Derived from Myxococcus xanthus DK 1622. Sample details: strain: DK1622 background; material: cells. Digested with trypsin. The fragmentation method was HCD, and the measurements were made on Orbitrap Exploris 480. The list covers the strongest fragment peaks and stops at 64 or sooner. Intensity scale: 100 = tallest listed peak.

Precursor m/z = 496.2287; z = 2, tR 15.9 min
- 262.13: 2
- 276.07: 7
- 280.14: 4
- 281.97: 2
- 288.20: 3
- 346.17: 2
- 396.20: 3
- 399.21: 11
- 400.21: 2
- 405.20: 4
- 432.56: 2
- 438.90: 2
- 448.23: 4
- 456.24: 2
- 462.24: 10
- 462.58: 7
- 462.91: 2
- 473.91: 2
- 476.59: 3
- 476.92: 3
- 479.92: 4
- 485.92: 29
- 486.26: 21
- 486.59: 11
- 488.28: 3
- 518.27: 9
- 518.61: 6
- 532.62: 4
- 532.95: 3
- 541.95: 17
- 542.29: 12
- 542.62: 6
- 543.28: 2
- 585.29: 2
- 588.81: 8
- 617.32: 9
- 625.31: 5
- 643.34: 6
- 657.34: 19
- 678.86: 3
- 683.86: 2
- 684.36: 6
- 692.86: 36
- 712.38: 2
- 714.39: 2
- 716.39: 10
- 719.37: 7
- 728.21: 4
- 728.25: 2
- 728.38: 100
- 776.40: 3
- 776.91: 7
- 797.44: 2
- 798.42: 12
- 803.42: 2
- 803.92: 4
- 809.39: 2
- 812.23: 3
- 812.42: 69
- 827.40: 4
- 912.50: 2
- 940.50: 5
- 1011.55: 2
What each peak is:
| m/z | ion |
|---|---|
| 288.20 | y2 |
| 488.28 | y4 |
| 617.32 | y5 |
| 716.39 | y6 |
| 276.07 | b2 |
ID: DC[Carbamidomethyl]VEAELR, fairly high, 90%
Molecular formula: C39H66N12O16S | Calculated mass: 990.4440 Da | Precursor mass error: -1.2 ppm | Explained intensity: 6%